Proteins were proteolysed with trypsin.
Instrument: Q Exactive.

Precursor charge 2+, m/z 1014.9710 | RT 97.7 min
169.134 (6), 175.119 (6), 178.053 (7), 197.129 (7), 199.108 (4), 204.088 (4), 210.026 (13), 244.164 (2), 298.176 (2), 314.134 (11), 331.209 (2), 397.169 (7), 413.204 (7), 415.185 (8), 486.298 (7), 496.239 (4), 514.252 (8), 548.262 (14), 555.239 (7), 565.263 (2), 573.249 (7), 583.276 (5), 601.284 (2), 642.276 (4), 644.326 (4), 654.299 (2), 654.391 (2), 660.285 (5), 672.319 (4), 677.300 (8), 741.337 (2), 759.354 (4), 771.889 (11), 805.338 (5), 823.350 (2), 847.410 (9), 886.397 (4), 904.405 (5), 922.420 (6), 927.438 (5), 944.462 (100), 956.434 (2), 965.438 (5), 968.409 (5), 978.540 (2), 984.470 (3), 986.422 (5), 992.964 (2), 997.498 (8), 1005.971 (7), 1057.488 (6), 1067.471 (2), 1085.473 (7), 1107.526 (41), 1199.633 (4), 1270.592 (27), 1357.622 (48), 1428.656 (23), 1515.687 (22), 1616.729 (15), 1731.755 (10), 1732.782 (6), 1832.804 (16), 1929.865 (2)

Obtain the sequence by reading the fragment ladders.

Neutral precursor mass: 2027.927 Da, from m/z 1014.9710 at charge 2+.

Beginning at water plus a proton (19.018), read the y ions from the C-terminus:
y1 175.119: +156.101 = R
y ion 331.209: +156.090 = a gap, perhaps R, or G + V
y ion 548.262: +217.053 = a gap, perhaps C(+57.02) + G
y ion 677.300: +129.038 = E
y ion 847.410: +170.110 = a gap, perhaps A + V, or G + L/I
y ion 944.462: +97.052 = P
y ion 1107.526: +163.064 = Y
y ion 1270.592: +163.066 = Y
y ion 1357.622: +87.030 = S
y ion 1428.656: +71.034 = A
y ion 1515.687: +87.031 = S
y ion 1616.729: +101.042 = T
y ion 1731.755: +115.026 = D
y ion 1832.804: +101.049 = T
y ion 1929.865: +97.061 = P
From the final y ion to the whole peptide (MH+): 99.07 = V

b ladder, read from the N-terminal end, beginning with a proton (1.007):
b2 197.129: +196.122 = a gap, perhaps P + V
b3 298.176: +101.047 = T
b4 413.204: +115.028 = D
b5 514.252: +101.048 = T
b6 601.284: +87.032 = S
b7 672.319: +71.035 = A
b8 759.354: +87.035 = S
b9 922.420: +163.066 = Y
b10 1085.473: +163.053 = Y

Combined: VPTDTSASYYP[gap 170.110]E[gap 217.053][gap 156.090]R. These steps give only the mass of each gap.

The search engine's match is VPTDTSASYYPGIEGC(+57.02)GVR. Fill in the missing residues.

170.110 Da is GI, whose residues add up to 170.106.
217.053 Da is GC(+57.02), whose residues add up to 217.052.
156.090 Da is GV, whose residues add up to 156.090.
Its calculated mass is 2027.926 Da, and the precursor gives 2027.927.

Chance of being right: 99%
Assignments: 175.119 is y1, 331.209 is y3, 548.262 is y5, 677.300 is y6, 847.410 is y8, 944.462 is y9, 1107.526 is y10, 1270.592 is y11, 1357.622 is y12, 1428.656 is y13, 1515.687 is y14, 1616.729 is y15, 1731.755 is y16, 1832.804 is y17, 1929.865 is y18, 965.438 is y18++, 197.129 is b2, 298.176 is b3, 413.204 is b4, 514.252 is b5, 601.284 is b6, 672.319 is b7, 759.354 is b8, 922.420 is b9, 1085.473 is b10, 927.438 is y9-NH3, 956.434 is y18-H2O++, 496.239 is b5-H2O, 583.276 is b6-H2O, 741.337 is b8-H2O, 904.405 is b9-H2O, 1067.471 is b10-H2O, 169.134 is a2, 644.326 is a7, 1057.488 is a10, 1005.971 is prec-H2O++, 199.108 is int PT, 314.134 is int PTD, 415.185 is int PTDT, 573.249 is int PTDTSA